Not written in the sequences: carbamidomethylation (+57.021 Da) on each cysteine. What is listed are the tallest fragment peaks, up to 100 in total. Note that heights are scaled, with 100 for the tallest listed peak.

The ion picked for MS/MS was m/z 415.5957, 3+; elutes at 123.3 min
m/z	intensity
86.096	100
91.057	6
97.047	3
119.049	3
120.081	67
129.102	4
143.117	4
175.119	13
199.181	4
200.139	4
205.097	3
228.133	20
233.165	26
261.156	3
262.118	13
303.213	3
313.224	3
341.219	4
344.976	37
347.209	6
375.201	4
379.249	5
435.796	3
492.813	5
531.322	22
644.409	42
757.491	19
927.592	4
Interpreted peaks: 175.119 (y1) | 303.213 (y2) | 531.322 (y4) | 644.409 (y5) | 757.491 (y6) | 379.249 (y6^2) | 435.796 (y7^2) | 927.592 (y8) | 492.813 (y9^2) | 261.156 (b2) | 375.201 (b4) | 200.139 (y3-NH3^2) | 233.165 (a2) | 347.209 (a4) | 205.097 (int. FG) | 228.133 (int. GGL) | 262.118 (int. FGG) | 341.219 (int. GGLI) | 86.096 (imm L/I) | 120.081 (imm F)
Candidates:
  LFGGLILDIKR [secure]
Bond coverage: 8 of 10 | Stretches of unproven order: L1-F2, D8-I9

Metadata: The sample derives from Caenorhabditis elegans. Sample conditions: material: whole animals, neuronal proteins labelled by TurboID; genotype: pkc-1(nj3) loss of function; pan-neuronal TurboID; time: young adult; extract: streptavidin-enriched proteins, total peptides. The peptides result from digestion with trypsin. Instrument and fragmentation method: Q Exactive HF, HCD.